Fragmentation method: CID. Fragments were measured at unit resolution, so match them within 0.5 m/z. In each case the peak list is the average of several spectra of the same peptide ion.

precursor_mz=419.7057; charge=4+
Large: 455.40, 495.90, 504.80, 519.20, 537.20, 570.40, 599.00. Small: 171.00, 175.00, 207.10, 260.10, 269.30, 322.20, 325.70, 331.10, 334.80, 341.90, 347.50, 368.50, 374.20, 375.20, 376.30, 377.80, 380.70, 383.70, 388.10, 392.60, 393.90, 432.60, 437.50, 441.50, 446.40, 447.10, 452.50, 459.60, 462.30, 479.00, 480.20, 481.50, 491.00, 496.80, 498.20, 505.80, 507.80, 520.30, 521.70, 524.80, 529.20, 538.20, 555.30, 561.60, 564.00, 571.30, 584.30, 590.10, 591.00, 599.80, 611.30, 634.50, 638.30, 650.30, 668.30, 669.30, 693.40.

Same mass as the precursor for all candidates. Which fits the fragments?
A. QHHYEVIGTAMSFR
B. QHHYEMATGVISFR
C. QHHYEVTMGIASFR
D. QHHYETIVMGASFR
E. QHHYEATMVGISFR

D

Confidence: 99%
Assigned peaks:
504.80 b8(2+)
537.20 y5
599.00 b10(2+)
570.40 b9(2+)
495.90 b8-H2O(2+)
455.40 b7(2+)
519.20 y5-H2O
334.80 y6(2+)
446.40 b7-H2O(2+) or b12-H2O(3+)
668.30 y6
480.20 y4
634.50 b11(2+)
322.20 y2
175.00 y1
669.30 y6+i
650.30 y6-H2O